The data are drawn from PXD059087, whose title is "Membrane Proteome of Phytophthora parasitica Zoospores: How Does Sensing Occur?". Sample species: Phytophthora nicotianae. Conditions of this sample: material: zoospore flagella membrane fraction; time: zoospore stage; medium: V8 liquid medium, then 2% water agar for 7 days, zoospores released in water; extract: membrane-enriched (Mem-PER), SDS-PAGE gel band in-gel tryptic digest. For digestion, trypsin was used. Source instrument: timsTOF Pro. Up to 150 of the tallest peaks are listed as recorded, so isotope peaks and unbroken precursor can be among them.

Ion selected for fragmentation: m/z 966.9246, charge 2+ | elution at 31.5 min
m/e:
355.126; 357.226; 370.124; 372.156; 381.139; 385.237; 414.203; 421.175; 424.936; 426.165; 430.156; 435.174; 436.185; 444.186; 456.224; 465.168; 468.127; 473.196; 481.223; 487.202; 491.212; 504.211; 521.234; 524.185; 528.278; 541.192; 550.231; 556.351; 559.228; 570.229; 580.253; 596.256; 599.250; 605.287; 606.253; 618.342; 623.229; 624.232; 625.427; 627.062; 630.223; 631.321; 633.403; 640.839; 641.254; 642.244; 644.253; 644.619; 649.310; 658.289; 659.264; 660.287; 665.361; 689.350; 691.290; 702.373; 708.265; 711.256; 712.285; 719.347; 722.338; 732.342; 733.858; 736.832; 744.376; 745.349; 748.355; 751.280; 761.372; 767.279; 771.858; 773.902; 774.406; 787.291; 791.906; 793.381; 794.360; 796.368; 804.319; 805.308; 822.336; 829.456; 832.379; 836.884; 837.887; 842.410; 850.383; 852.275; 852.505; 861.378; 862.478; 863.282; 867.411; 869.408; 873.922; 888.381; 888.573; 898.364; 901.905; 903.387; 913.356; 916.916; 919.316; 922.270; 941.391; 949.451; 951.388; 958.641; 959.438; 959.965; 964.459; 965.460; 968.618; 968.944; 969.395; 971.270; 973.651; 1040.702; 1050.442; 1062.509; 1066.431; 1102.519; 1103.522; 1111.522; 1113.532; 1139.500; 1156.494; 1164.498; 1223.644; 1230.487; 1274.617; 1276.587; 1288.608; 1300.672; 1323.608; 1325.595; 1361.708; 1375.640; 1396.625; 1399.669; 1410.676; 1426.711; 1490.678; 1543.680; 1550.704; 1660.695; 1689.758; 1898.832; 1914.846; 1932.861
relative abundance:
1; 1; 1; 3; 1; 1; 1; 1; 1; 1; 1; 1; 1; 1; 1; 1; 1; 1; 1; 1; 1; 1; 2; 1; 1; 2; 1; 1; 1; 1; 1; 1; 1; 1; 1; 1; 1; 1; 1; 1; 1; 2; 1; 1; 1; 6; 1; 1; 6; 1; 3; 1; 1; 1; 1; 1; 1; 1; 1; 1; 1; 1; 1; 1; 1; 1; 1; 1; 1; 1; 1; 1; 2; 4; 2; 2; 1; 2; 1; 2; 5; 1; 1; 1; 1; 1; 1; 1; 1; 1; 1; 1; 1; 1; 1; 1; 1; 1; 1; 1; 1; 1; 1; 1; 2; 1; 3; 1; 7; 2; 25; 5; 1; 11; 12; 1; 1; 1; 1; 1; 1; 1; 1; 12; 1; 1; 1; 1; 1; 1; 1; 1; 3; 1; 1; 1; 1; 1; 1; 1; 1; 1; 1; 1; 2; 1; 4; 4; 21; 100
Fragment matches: 521.23 is y4; 649.31 is y5 +Q; 796.37 is y6 +F; 867.41 is y7 +A; 964.46 is y8 +P; 1111.52 is y9 +F; 1375.64 is y11 +TY; 1490.68 is y12 +D; 1689.76 is y14 +QA; 372.16 is b3 +QDQ; 659.26 is b6 +ADT; 822.34 is b7 +Y; 969.40 is b8 +F; 1066.43 is b9 +P; 504.21 is y4-NH3; 850.38 is y7-NH3; 736.83 is y12-H2O(2+); 1543.68 is y13-H2O; 836.88 is y14-NH3(2+); 355.13 is b3-NH3; 426.17 is b4-NH3; 541.19 is b5-NH3; 641.25 is b6-H2O; 642.24 is b6-NH3; 804.32 is b7-H2O; 805.31 is b7-NH3; 951.39 is b8-H2O; 1932.86 is prec; 430.16 is int. DQAD; 965.46 is y8 isotope
Top candidate: QDQADTYFPAFQDC[+57.0215]VK
Chance of being right: 0.99
Chemical formula: C85H121N21O29S
Theoretical neutral mass: 1931.8360 Da
Error: -0.7 ppm
Backbone bonds with an ion: 11 of 15
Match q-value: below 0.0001
Observed mass: 1931.835 Da
Residues the ladder does not order: Q1-D2, D13-K16